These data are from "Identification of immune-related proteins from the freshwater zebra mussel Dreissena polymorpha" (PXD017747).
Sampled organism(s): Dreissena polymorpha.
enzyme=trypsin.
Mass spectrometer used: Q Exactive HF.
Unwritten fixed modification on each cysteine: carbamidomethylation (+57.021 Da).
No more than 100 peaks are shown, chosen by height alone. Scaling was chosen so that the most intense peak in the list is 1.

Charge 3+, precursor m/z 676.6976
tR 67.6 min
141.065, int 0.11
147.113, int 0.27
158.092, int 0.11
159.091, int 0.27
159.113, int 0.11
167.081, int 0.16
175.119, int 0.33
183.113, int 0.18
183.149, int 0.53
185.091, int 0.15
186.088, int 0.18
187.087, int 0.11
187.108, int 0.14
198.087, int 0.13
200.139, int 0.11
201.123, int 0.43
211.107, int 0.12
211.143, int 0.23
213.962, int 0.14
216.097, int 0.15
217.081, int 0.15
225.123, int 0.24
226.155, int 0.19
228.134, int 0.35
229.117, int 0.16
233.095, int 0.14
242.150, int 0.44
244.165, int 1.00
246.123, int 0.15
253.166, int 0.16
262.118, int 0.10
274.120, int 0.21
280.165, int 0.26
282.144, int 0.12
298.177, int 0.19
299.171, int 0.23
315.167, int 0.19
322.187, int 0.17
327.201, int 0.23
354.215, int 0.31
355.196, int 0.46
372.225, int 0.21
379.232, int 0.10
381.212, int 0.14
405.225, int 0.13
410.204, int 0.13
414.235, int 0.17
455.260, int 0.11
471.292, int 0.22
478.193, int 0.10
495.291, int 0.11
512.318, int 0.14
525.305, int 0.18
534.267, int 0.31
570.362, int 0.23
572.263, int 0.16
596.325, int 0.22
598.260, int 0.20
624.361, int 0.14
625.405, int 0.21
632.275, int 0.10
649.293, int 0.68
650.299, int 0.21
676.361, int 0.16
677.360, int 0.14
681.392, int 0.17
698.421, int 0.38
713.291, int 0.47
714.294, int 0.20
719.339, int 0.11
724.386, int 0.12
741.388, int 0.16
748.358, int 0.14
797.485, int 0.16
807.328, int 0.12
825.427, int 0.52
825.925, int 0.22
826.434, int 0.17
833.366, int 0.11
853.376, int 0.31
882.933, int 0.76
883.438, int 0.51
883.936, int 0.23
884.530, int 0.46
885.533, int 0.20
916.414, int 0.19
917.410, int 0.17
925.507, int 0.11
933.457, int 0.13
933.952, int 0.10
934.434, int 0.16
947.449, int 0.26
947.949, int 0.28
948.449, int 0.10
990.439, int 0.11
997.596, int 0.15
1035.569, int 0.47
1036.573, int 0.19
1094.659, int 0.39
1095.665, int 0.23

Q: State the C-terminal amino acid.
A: K, that is, lysine.

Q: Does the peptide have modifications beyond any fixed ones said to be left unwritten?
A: No modification to report.

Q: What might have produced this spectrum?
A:
- LQGGTDFNTPLSVQVVQPK 99%

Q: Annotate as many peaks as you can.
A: 244.165 = y2, 355.196 = y3-NH3, 884.530 = y8, 242.150 = b2, 1094.659 = y10, 698.421 = y6, 354.215 = y3-H2O, 147.113 = y1, 280.165 = internal PLS-H2O, 225.123 = b2-NH3, 1095.665 = y10 iso1, 299.171 = b3, 327.201 = internal VQV, 570.362 = y5, 471.292 = y4, 372.225 = y3, 885.533 = y8 iso1, 226.155 = y2-H2O, 298.177 = internal PLS, 916.414 = b9-H2O, 315.167 = internal SVQ, 525.305 = internal PLSVQ, 681.392 = y6-NH3, 917.410 = b9-H2O iso1, 414.235 = internal SVQV, 797.485 = y7, 572.263 = b6, 934.434 = b9, 216.097 = internal GGT, 997.596 = y9, 198.087 = internal GGT-H2O, 282.144 = b3-NH3, 455.260 = internal QVVQ, 833.366 = b8, 719.339 = b7, 478.193 = internal TDFN